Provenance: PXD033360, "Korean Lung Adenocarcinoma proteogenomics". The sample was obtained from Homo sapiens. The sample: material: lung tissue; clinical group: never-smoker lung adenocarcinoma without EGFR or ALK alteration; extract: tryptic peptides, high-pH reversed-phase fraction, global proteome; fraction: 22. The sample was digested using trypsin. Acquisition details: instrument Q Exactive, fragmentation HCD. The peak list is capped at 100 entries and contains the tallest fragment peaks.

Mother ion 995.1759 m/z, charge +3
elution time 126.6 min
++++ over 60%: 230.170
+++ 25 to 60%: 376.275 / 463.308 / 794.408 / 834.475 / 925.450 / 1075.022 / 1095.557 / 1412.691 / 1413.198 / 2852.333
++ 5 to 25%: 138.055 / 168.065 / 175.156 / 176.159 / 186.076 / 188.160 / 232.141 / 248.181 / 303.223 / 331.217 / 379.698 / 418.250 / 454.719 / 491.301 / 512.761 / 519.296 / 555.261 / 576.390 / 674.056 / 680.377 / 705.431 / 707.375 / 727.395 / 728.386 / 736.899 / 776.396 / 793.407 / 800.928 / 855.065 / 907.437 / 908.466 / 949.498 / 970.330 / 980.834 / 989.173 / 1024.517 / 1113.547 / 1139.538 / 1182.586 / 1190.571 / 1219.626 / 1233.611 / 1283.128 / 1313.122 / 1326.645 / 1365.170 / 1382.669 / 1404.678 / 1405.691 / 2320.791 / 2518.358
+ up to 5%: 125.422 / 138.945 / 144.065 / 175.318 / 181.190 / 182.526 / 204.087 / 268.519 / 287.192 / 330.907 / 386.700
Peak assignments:
m/z 230.170: tag ion
m/z 303.223: a1
m/z 331.217: b1
m/z 376.275: y1
m/z 418.250: b2
m/z 463.308: y2
m/z 491.301: a3
m/z 519.296: b3
m/z 576.390: y3
m/z 705.431: y4
m/z 707.375: b5
m/z 728.386: y11-NH3^2
m/z 736.899: y11^2
m/z 776.396: b6-H2O
m/z 794.408: b6
m/z 800.928: y12^2
m/z 834.475: y5
m/z 907.437: b7-H2O
m/z 925.450: b7
m/z 949.498: y6
m/z 989.173: p-NH3^3
m/z 1024.517: b8
m/z 1075.022: b19^2
m/z 1095.557: b9
m/z 1139.538: b20^2
m/z 1182.586: b10
m/z 1219.626: y9
m/z 1283.128: y22^2
m/z 1326.645: y23^2
m/z 1382.669: b12
Best hit: [+229.1629]-TSTTSSMVASAEQPRGNVDEELSK[+229.1629] isolated at M+1
Certainty: 0.99
Lower-ranked matches: -
Calculated monoisotopic mass: 2981.5017 Da; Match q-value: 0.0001; From protein: Protein phosphatase inhibitor 2 (PPP1R2, P41236); Protein positions: 19-42; Neutral mass: 2982.506 Da (M+1 peak)